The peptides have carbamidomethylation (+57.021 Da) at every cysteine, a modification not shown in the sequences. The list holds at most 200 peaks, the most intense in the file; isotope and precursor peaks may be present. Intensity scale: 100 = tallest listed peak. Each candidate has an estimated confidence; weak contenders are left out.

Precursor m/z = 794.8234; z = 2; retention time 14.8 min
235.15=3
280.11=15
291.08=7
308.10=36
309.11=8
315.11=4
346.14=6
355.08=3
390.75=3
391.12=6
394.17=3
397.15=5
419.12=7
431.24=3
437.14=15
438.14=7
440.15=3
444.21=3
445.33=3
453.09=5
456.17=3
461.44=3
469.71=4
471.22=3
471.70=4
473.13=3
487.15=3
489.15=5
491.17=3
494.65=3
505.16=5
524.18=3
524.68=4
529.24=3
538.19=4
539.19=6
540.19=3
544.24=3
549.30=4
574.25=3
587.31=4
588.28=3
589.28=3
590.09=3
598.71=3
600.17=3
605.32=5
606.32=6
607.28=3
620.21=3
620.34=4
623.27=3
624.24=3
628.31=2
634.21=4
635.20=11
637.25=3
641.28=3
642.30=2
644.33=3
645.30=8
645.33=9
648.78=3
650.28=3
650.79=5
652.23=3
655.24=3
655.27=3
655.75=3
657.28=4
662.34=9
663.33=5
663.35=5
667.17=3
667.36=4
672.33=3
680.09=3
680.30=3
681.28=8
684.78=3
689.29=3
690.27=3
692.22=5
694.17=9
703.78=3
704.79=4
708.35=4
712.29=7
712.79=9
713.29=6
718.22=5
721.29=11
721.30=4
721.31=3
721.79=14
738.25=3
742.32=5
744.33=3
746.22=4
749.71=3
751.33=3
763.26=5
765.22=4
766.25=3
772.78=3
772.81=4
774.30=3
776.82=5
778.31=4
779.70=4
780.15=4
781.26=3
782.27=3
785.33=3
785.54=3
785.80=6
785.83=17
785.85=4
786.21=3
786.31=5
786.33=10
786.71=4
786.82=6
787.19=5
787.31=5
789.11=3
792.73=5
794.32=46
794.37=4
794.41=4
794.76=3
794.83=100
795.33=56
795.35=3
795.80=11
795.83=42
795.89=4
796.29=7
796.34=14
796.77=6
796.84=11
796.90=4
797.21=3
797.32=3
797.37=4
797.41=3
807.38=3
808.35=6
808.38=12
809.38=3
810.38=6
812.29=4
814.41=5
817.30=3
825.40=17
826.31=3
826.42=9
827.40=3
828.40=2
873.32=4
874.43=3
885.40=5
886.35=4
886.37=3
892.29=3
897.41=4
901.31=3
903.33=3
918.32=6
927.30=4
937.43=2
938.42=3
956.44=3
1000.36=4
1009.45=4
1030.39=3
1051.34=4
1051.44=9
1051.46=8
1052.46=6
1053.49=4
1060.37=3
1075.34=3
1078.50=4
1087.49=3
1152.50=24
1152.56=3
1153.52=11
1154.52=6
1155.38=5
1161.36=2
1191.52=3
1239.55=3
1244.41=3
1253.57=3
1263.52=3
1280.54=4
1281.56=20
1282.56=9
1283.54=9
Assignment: no peptide assigned

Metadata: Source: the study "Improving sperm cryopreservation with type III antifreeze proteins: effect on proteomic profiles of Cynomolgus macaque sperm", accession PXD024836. Recorded for this sample: organism: Macaca fascicularis; material: sperm. Digestion enzyme: trypsin. Instrument: timsTOF Pro.